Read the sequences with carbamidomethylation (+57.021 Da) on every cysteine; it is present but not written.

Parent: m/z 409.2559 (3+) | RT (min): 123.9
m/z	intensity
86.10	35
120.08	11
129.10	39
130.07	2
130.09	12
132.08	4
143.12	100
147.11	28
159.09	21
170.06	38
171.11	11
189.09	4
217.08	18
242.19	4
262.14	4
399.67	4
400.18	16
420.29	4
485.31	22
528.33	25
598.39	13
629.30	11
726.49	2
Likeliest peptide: GISELKLPAAVK (0.99)
PTMs: none
Elemental formula: C56H100N14O16
Share of listed intensity explained: 74%
Taxon: Pseudomonas putida
Assignments: 86.10 (immonium L/I) | 129.10 (y1-H2O) | 130.09 (y1-NH3) | 143.12 (a2) | 147.11 (y1) | 171.11 (b2) | 189.09 (int SE-CO) | 217.08 (int SE) | 242.19 (int LK) | 420.29 (y8 2+) | 485.31 (y5) | 528.33 (y10 2+) | 598.39 (y6) | 726.49 (y7)

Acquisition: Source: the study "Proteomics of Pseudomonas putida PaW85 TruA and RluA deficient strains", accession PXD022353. Sample species: Pseudomonas putida KT2440. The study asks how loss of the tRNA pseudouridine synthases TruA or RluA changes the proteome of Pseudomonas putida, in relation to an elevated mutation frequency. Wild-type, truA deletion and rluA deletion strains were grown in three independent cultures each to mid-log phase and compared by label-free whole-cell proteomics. The proteins underwent trypsin digestion. The data come from LTQ Orbitrap XL.